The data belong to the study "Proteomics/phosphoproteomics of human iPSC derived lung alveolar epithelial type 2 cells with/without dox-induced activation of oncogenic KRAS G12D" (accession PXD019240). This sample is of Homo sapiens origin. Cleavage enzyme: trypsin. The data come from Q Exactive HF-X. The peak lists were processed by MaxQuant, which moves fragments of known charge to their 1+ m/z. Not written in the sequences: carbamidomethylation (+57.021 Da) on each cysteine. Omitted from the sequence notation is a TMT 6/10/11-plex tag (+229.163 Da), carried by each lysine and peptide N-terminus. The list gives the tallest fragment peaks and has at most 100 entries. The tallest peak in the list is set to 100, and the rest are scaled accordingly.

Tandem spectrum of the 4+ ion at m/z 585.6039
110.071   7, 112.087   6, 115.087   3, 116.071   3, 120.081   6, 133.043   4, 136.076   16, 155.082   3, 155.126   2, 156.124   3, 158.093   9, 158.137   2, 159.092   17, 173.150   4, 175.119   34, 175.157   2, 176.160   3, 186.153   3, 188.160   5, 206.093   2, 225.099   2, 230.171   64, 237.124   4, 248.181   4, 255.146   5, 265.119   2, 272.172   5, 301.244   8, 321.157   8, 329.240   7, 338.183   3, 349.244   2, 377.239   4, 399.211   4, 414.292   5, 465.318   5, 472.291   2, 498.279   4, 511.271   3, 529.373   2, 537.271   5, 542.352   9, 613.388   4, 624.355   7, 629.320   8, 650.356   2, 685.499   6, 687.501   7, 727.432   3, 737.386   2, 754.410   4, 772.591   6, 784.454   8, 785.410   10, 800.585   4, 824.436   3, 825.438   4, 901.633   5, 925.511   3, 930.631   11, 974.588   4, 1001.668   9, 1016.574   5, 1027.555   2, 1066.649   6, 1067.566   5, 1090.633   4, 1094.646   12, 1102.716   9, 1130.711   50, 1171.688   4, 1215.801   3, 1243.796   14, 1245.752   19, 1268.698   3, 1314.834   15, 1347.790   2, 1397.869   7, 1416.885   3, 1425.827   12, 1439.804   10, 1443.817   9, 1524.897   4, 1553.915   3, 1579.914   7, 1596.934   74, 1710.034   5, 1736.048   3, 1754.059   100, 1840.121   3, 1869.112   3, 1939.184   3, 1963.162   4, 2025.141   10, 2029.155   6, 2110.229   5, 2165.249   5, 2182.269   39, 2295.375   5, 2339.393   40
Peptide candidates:
  FCLSKPGVYKVTPR (99%)
Mods: only the fixed ones
Formula: C100[13C]12H182N23[15N]3O25S
Calculated mass: 2338.3804 Da
Backbone bonds with an ion: 9 of 13
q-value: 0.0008
Precursor neutral mass: 2338.386 Da
Order not shown by the fragments: P6-V8, Y9-K10, V11-T12
Marked peaks:
tag ion	230.171
prec	2339.393
y1	175.119
y9	1245.752
Y immonium	136.076
b5	1094.646
y1-NH3	158.093
F immonium	120.081
R-NH3 immonium	112.087
a5	1066.649
b2	537.271
y2	272.172
y2-NH3	255.146
C(cam) immonium	133.043
b1	377.239
y13	1963.162
b3	650.356
a1	349.244
b8	1347.790
y4	472.291
b4	737.386